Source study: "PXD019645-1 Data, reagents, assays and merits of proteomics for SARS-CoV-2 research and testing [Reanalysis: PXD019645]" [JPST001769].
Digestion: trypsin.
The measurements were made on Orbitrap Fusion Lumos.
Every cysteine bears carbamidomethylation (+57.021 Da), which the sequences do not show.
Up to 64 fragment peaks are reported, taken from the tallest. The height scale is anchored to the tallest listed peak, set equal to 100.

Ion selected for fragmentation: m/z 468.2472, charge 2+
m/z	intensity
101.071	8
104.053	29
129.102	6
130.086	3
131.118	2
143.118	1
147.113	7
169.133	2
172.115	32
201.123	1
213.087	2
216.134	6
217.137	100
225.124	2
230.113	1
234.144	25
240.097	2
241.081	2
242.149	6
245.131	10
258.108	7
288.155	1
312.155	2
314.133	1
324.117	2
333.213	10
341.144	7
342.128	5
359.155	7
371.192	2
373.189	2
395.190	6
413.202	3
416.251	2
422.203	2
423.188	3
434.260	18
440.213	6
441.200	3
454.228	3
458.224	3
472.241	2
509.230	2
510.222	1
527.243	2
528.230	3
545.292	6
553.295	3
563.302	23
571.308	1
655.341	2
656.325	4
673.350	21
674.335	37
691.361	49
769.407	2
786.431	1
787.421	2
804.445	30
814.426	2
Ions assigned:
mz,ion
147.113,y1 +K
234.144,y2 +S
333.213,y3 +V
434.260,y4 +T
563.302,y5 +E
691.361,y6 +Q
804.445,y7 +L
245.131,b2 +ML
373.189,b3 +Q
129.102,y1-H2O
130.086,y1-NH3
216.134,y2-H2O
416.251,y4-H2O
545.292,y5-H2O
673.350,y6-H2O
674.335,y6-NH3
786.431,y7-H2O
787.421,y7-NH3
217.137,a2
201.123,int. TV
230.113,int. QE-CO
240.097,int. QE-H2O
242.149,int. LQ
258.108,int. QE
288.155,int. TVS
341.144,int. QET-H2O
359.155,int. QET
371.192,int. LQE
458.224,int. QETV
472.241,int. LQET
101.071,immonium Q
104.053,immonium M
Candidate: MLQETVSK - 99%
Modified residues: none | Formula: C39H70N10O14S | Calculated monoisotopic mass: 934.4794 Da | Precursor mass error: +0.5 ppm | Share of listed intensity explained: 81% | Bonds covered: 7 of 7 | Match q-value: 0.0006 | Residues the ladder does not order: none